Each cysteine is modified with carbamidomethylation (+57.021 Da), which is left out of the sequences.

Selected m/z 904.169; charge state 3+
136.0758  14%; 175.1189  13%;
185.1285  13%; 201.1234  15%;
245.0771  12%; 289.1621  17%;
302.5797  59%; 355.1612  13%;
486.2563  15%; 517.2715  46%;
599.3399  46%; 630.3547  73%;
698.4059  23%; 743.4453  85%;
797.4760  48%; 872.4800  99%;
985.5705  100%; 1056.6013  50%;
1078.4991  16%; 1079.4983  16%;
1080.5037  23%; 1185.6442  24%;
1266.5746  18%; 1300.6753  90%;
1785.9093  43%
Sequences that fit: {"KDELIVVKPTTSVDEALEILVENR": 0.99}
Mods: none; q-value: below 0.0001; Source protein: Uncharacterized protein MJ1426 family (KK1_013133, A0A151TIG5); Species: Cajanus cajan; Measured neutral mass: 2709.485 Da
Peaks accounted for: y1 at 175.12; y2 at 289.16; y4 at 517.27; y5 at 630.35; y6 at 743.45; y7 at 872.48; y8 at 985.57; y9 at 1056.60; y10 at 1185.64; y11 at 1300.68; y16 at 1785.91; b4 at 486.26; b5 at 599.34; b6 at 698.41; b7 at 797.48; b3-H2O at 355.16; internal AL at 185.13; internal DE at 245.08

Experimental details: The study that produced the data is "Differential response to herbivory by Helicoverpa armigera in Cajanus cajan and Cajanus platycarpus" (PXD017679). The sample was sourced from Cajanus cajan. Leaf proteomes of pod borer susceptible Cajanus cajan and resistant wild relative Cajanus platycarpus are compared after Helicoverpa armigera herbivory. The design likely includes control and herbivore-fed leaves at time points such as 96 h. Leaf protein extraction, FASP digestion with trypsin, C18 stage-tip cleanup, LC-MS/MS on Q Exactive HF. Enzymatic digestion was performed using trypsin. Instrument of acquisition: Q Exactive HF.